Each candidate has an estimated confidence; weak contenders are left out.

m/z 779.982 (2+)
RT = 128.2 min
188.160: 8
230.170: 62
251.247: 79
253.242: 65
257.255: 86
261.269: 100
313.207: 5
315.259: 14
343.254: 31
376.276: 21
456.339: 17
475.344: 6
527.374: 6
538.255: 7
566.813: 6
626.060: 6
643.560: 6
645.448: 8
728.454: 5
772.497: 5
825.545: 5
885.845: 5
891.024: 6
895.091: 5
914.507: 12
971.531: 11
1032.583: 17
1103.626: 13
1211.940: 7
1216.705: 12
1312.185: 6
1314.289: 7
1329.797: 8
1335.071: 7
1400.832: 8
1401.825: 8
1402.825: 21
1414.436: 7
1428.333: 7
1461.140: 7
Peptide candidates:
#1 [TMT6plex]-LIASGGADGLVK[TMT6plex], probability 0.99
Mods: a TMT 6/10/11-plex tag on the N-terminus and a TMT 6/10/11-plex tag on K12
Chemical formula: C64[13C]8H125N15[15N]2O20
Calculated mass: 1557.9496 Da
Intensity explained: 32%
Species: Mytilus galloprovincialis
Neutral mass: 1557.949 Da
Order not fixed by the main ion series: S4-G6, A7-D8
Matched peaks: 230.170 whole tag; 315.259 a1; 343.254 b1; 376.276 y1; 456.339 b2; 475.344 y2; 527.374 b3; 645.448 y4; 728.454 b6; 914.507 b8; 971.531 b9; 1032.583 y9; 1103.626 y10; 1216.705 y11

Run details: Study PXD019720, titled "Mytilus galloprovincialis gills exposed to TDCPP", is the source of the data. The sample comes from Mytilus galloprovincialis. Conditions of this sample: run type: fraction series; material: gills; mixed conditions: control, solvent control (acetone) and TDCPP 10 µg/L at 7 and 28 days; extract: high pH reversed-phase peptide fraction; fraction: fraction 6. Proteins were digested with trypsin. The instrument was LTQ Orbitrap Elite.